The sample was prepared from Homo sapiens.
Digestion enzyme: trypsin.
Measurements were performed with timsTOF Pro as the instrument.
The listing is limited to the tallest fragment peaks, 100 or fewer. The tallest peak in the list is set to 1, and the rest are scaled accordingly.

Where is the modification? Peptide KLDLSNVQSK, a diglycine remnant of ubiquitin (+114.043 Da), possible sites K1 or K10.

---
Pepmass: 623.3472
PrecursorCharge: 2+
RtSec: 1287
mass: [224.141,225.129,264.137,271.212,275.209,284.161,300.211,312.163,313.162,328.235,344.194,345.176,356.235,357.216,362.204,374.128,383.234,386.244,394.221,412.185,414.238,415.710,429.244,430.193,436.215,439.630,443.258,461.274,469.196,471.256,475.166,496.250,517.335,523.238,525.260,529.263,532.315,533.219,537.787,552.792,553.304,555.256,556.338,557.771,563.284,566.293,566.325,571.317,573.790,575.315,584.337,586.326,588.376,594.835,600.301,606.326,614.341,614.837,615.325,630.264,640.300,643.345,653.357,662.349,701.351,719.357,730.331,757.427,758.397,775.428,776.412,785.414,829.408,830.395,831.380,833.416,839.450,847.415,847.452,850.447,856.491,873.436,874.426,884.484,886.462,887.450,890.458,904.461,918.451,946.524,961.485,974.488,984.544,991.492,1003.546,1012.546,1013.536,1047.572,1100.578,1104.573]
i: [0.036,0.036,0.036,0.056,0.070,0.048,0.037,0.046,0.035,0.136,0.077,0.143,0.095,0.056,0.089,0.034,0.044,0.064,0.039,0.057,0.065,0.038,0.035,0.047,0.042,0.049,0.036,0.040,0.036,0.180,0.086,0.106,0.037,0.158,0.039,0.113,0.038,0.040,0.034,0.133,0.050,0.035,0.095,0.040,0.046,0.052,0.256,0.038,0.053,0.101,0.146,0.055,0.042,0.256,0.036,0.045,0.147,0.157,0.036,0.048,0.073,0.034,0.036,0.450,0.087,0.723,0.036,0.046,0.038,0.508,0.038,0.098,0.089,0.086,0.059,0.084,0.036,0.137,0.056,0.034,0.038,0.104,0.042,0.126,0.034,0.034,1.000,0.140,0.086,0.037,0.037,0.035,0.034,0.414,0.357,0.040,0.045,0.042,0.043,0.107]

On the basis of y(6) at 662.349, y(7) at 775.428 and y(8) at 890.458, the site that fits is K1, not K10. K1 bears the modification, and the peptide is K(+114.04)LDLSNVQSK.

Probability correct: 90%
Assigned peaks:
- 328.235: a(2)
- 344.194: y(3)-H2O
- 345.176: y(3)-NH3
- 356.235: b(2)
- 362.204: y(3)
- 414.238: int. LSNV
- 430.193: int. DLSN
- 443.258: a(3)
- 461.274: y(4)
- 471.256: b(3)
- 566.325: b(4)-H2O
- 575.315: y(5)
- 584.337: b(4)
- 614.341: precursor-H2O²⁺
- 614.837: precursor-NH3²⁺
- 653.357: b(5)-H2O
- 662.349: y(6)
- 757.427: y(7)-H2O
- 758.397: y(7)-NH3
- 775.428: y(7)
- 785.414: b(6)
- 856.491: a(7)
- 873.436: y(8)-NH3
- 884.484: b(7)
- 890.458: y(8)
- 984.544: a(8)
- 1003.546: y(9)
- 1012.546: b(8)